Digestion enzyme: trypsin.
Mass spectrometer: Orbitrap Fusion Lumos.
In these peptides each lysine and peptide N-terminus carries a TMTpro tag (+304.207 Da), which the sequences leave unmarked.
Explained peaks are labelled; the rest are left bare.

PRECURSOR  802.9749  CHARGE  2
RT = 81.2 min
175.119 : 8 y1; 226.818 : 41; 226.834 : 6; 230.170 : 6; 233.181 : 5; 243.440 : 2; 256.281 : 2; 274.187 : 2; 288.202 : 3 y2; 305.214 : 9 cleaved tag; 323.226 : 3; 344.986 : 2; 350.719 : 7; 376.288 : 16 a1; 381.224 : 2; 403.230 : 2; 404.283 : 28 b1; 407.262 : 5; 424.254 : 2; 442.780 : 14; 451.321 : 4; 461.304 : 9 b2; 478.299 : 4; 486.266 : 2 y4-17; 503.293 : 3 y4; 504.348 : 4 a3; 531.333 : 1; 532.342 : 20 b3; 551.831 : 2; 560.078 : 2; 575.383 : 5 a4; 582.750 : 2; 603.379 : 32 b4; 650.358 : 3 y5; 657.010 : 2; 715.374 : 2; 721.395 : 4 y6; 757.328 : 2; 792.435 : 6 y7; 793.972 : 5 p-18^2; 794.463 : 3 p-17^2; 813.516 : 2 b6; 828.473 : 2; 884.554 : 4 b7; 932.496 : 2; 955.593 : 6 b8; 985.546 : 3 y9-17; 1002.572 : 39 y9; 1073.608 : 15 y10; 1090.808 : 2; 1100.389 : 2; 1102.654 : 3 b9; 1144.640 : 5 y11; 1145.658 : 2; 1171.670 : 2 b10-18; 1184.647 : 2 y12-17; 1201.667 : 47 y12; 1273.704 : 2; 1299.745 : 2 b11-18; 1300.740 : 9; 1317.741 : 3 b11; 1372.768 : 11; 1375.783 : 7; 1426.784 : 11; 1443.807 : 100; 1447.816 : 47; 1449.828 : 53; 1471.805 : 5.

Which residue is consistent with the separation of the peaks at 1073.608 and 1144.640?
A gap of 71.032 fits alanine (A), residue mass 71.037.

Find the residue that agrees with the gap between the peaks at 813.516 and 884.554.
Difference 71.038, in line with alanine (A) (residue mass 71.037).

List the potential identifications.
VGAAPLAAFSQIR
Confidence: confident, 99%
Other candidates: nothing close

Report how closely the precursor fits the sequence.
-1.1 ppm, based on a calculated m/z of 802.9758.

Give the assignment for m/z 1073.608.
That peak, m/z 1073.608, is y10: the last 10 residues (APLAAFSQIR), charge 1+.

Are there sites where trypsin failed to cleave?
No missed sites.